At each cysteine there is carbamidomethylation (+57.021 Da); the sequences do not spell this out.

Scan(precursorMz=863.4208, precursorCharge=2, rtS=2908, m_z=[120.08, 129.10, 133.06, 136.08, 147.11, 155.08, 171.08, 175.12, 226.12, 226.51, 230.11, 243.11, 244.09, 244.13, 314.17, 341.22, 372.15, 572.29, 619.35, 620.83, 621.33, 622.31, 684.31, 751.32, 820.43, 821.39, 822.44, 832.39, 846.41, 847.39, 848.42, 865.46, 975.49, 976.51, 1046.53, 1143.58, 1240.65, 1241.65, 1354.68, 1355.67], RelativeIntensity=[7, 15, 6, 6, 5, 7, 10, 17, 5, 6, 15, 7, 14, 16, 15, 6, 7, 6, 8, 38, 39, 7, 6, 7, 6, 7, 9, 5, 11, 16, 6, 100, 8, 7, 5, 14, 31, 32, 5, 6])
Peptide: DQQNPPAGANNPSFLR (prob. 99%)
Monoisotopic mass: 1724.8230 Da | Matched intensity: 47% | Bonds covered: 8 of 15 | From protein: Heat shock protein hsp98 (HSP98, A0ABP0CFX1) | Residues: 50-65 | Observed mass: 1724.827 Da
Peaks accounted for: 120.08 is immonium F; 175.12 is y1; 226.12 is PAG internal; 243.11 is GAN internal; 244.09 is b2; 372.15 is b3; 572.29 is y11²⁺; 619.35 is y5; 620.83 is y12²⁺; 621.33 is y12²⁺+i; 751.32 is b7; 975.49 is y9; 1046.53 is y10; 1143.58 is y11; 1240.65 is y12; 1241.65 is y12+i; 1354.68 is y13; 1355.67 is y13+i

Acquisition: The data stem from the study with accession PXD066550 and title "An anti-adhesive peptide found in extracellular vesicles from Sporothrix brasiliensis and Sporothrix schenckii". The sample under study is from Sporothrix sp. Digestion was done with trypsin. Peptides were fragmented with HCD and the spectra were recorded on Orbitrap Exploris 480.